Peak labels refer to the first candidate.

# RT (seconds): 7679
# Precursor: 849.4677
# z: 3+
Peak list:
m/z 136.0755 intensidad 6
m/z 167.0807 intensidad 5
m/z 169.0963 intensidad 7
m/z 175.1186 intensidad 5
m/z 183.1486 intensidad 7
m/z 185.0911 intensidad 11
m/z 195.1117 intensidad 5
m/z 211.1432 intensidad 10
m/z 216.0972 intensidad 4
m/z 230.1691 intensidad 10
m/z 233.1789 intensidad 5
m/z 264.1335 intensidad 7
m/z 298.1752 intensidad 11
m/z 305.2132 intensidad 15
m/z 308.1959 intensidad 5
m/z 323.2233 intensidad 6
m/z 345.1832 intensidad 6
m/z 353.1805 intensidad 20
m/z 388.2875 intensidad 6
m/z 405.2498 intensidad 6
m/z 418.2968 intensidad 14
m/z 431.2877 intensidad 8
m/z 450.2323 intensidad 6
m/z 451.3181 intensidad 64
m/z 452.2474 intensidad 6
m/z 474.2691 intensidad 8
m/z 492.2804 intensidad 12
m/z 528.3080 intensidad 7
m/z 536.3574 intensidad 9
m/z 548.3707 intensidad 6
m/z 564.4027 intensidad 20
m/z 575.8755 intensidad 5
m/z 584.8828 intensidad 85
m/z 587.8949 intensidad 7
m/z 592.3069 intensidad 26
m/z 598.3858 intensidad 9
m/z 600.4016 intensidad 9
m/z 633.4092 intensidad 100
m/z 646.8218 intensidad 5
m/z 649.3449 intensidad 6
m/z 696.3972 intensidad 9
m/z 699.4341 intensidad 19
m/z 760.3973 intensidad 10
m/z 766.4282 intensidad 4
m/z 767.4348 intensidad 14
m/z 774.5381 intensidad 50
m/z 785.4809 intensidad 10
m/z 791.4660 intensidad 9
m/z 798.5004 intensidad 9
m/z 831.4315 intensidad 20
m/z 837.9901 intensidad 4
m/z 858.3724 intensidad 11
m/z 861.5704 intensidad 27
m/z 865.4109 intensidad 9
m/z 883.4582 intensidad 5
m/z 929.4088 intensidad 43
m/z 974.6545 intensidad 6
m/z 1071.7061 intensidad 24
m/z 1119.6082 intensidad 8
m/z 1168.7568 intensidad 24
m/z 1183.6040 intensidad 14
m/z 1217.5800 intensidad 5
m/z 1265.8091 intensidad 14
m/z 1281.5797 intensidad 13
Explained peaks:
y9^2: 633.41
y8^2: 584.88
y1: 451.32
y4: 774.54
b6: 929.41
y5: 861.57
b3-98: 592.31
y7: 1071.71
y8: 1168.76
b6-98: 831.43
y2: 564.40
int APSP: 353.18
whole tag: 305.21
b10-98: 1183.60
y9: 1265.81
b10: 1281.58
int PPPIS: 492.28
b5: 858.37
int PS: 185.09
int PIS: 298.18
b5-98: 760.40
int PI: 211.14
y7^2: 536.36
b6-64: 865.41
y5^2: 431.29
int PI-28: 183.15
int PA: 169.10
y6: 974.65
int PPPI: 405.25
int PSPAP: 450.23
b1: 452.25
int PS-18: 167.08
int PPI: 308.20
int PP: 195.11
y8-18^2: 575.88
b10-64: 1217.58
What it could be:
1. [+304.2071]-M[+15.9949]AS[+79.9663]PAAPSPAPPPISPIIK[+304.2071] (strong, 95%)
Monoisotopic mass: 2545.3876 Da | Error: -2.5 ppm | Explained intensity: 77% | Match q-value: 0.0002 | Observed mass: 2545.381 Da

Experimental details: TMT-labelled peptides enriched for phosphopeptides (pS/pT/pY), fractionated, analysed by LC-MS with a 180 min gradient. Sample conditions: fraction: 1. Enzyme: trypsin. The peptide ions were fragmented by HCD.